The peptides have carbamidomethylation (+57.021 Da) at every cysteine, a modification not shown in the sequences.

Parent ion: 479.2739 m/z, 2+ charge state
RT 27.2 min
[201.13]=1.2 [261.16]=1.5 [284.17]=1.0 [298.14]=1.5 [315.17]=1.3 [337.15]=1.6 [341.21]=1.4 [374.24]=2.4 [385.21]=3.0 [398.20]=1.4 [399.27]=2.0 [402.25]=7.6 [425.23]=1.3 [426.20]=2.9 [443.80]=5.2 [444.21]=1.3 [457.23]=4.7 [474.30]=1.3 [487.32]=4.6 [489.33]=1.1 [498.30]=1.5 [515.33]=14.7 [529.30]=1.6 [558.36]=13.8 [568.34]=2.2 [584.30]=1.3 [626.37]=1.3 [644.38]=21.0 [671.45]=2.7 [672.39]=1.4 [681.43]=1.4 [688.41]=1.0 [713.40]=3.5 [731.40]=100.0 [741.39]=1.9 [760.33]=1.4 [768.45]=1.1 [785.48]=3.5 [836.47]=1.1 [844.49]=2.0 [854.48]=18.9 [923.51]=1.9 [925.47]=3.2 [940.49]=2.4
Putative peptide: GDNIAILNK, 90%
Precursor mass error: +4.3 ppm
Intensity explained: 12%
Cleavages seen: 6 of 8
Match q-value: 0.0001
Precursor neutral mass: 956.533 Da
Interpreted peaks: 558.36 y5; 487.32 y4; 785.48 y7; 671.45 y6; 374.24 y3; 261.16 y2; 584.30 b6; 768.45 y7-NH3
Another precursor seems to contribute: NISELGGIR (2+, m/z 479.77): 315.17 b3; 402.25 y4; 444.21 b4; 515.33 y5; 644.38 y6; 731.40 y7; 844.49 y8

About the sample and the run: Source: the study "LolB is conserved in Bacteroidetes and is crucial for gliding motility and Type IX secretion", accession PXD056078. Sample from Flavobacterium johnsoniae. Protein digestion was performed with trypsin. The instrument used was timsTOF Pro.